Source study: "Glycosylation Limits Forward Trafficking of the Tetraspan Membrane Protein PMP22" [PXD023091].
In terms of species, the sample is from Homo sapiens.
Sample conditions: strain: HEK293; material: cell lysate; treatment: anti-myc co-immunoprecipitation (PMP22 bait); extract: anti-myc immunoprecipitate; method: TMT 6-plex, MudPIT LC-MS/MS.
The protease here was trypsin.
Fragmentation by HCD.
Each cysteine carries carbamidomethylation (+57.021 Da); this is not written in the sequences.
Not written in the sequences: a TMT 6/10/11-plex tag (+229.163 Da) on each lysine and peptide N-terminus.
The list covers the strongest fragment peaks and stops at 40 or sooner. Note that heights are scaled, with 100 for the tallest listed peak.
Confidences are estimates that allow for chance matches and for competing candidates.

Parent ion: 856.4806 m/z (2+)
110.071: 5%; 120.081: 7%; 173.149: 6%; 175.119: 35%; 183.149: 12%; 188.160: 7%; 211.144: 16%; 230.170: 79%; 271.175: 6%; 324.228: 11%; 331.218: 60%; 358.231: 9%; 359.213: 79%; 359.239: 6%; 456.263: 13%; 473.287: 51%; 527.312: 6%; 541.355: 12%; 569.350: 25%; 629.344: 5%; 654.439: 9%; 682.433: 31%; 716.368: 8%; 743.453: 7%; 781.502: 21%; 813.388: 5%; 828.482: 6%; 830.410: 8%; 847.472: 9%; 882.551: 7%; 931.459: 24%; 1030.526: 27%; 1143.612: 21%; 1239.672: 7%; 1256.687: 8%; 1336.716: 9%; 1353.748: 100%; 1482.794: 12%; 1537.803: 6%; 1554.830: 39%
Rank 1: EPLLVTNGADNALR (99%)
PTMs: only the fixed ones | Formula: C71[13C]4H127N20[15N]O24 | Intensity explained: 73% | Cleavages seen: 10 of 13 | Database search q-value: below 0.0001 | Source protein: WD repeat-containing protein 36 (WDR36, Q8NI36) | Neutral mass: 1710.947 Da
Peaks accounted for: 230.170 whole tag, 359.213 b1+, 331.218 a1+, 473.287 y4+, 175.119 y1+, 682.433 b4+, 1030.526 y10+, 569.350 b3+, 931.459 y9+, 781.502 b5+, 1143.612 y11+, 211.144 int. PL, 456.263 b2+, 541.355 a3+, 183.149 int. PL-CO, 324.228 int. PLL, 654.439 a4+, 847.472 precursor-H2O++, 830.410 y8+, 716.368 y7+, 1256.687 y12+, 1239.672 b10+, 882.551 b6+, 271.175 y2-NH3+, 359.239 y3+, 813.388 y8-NH3+